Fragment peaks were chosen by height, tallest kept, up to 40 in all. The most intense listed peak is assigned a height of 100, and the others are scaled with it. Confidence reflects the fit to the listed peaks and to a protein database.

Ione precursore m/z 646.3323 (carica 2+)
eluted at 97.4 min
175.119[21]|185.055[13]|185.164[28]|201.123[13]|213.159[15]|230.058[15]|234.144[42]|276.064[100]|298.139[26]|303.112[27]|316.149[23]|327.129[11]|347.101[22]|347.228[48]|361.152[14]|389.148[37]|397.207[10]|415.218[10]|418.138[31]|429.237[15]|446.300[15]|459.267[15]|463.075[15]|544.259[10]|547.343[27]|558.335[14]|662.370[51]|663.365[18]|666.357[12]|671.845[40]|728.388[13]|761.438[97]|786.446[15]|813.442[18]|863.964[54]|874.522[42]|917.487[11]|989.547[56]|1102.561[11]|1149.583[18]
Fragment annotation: 185.164 [IV-CO internal]; 201.123 [TV internal]; 213.159 [IV internal]; 234.144 [y2]; 276.064 [C[Carbamidomethyl]D internal]; 298.139 [VDT-H2O internal]; 303.112 [b3]; 316.149 [VDT internal]; 347.101 [AC[Carbamidomethyl]D internal]; 347.228 [y3]; 389.148 [C[Carbamidomethyl]DI internal]; 415.218 [VDTV internal]; 418.138 [b4]; 446.300 [y4]; 547.343 [y5]; 662.370 [y6]; 761.438 [y7]; 874.522 [y8]; 989.547 [y9]; 1149.583 [y10]
Potential peptides:
* AAC[Carbamidomethyl]DIVDTVLSK (0.99)
Explained intensity: 68% | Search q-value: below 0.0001 | Organism: Ruegeria pomeroyi | Measured neutral mass: 1290.650 Da

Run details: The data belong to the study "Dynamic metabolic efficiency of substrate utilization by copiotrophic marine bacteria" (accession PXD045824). Species listed for the study: Alteromonas macleodii and Ruegeria pomeroyi DSS-3. Experimental condition: strain: DSS-3; material: cells; medium: acetate. Digested with trypsin. Instrument | Orbitrap Fusion.